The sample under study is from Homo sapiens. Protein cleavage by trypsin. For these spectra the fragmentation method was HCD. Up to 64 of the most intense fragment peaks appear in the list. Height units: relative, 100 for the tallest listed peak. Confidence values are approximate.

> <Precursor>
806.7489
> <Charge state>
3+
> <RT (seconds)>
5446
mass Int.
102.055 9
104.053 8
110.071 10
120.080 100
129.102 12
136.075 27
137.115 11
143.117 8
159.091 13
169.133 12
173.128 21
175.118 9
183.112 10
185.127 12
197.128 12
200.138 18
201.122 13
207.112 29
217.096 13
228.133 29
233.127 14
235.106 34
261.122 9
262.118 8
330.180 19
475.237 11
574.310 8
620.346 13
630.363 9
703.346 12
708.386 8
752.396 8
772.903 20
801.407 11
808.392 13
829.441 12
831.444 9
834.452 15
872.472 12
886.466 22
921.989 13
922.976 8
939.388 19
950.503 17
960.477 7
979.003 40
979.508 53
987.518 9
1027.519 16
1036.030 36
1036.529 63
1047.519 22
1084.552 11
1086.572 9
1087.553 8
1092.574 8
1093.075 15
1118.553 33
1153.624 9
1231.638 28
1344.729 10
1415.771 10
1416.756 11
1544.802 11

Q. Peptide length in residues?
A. 22 residues in total.

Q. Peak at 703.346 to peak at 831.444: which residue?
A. They sit 128.098 apart, and that matches lysine (K) (residue mass 128.095).

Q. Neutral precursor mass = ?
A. 2417.225 Da, the result of (m/z minus 1.00728) times 3.

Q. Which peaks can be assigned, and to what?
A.
102.055	imm(E)
120.080	imm(F)
159.091	imm(W)
173.128	int SL-28
175.118	y1
183.112	int SL-18
185.127	int AI
200.138	int LN-28
201.122	int SL
207.112	a2
217.096	b2-18
228.133	int LN
235.106	b2
330.180	b3-18
475.237	y3
574.310	y4
703.346	y5
708.386	y12^2
772.903	y13^2
829.441	y14^2
831.444	y6
886.466	y15^2
921.989	y16^2
922.976	b18^2
950.503	y17^2
960.477	y7
979.003	y18^2
979.508	y18^2 M+1
1027.519	y19-17^2
1036.030	y19^2
1036.529	y19^2 M+1
1047.519	y8
1092.574	y20^2
1093.075	y20^2 M+1
1118.553	y9
1231.638	y10
1344.729	y11
1415.771	y12
1544.802	y13

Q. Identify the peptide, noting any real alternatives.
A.
1) FSLNGGANIEAIIASEKEVWNR | 99%

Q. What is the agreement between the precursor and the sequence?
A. Taking 806.7519 as the calculated m/z, the error equals -3.7 ppm.